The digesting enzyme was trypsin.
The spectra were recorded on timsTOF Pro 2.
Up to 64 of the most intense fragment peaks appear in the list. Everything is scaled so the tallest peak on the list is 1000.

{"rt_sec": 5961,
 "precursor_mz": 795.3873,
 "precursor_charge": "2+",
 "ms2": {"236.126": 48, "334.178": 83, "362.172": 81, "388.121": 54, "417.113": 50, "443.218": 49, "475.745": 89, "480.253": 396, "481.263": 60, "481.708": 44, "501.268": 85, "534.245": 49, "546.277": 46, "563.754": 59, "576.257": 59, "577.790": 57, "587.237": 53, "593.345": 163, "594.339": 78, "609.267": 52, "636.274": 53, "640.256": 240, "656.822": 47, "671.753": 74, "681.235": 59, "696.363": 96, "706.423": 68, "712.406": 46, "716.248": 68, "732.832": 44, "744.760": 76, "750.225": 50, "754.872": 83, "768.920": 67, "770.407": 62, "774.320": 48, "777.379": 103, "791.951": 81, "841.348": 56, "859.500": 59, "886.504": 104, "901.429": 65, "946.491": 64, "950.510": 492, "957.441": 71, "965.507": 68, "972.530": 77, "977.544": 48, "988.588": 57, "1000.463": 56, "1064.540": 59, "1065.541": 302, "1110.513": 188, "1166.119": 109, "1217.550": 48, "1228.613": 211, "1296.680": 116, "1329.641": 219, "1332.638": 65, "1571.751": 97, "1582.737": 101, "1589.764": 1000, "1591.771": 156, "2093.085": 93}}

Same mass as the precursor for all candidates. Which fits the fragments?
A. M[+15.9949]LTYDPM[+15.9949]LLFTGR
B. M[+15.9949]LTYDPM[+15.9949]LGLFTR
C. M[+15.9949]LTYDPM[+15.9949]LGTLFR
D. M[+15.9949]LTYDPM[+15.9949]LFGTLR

Choice A, M[+15.9949]LTYDPM[+15.9949]LLFTGR. Per candidate, the matched b and y ions number 10 for A, 8 for B, 8 for C and 8 for D.

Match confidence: very high, 99%
Matched peaks:
a(3): 334.178
b(3): 362.172
y(4): 480.253
y(5): 593.345
b(5): 640.256
y(11)-NH3^2: 656.822
y(6): 706.423
y(8)-CH4SO: 886.504
y(8): 950.510
y(9): 1065.541
b(9): 1110.513
y(10): 1228.613
y(11): 1329.641
precursor: 1589.764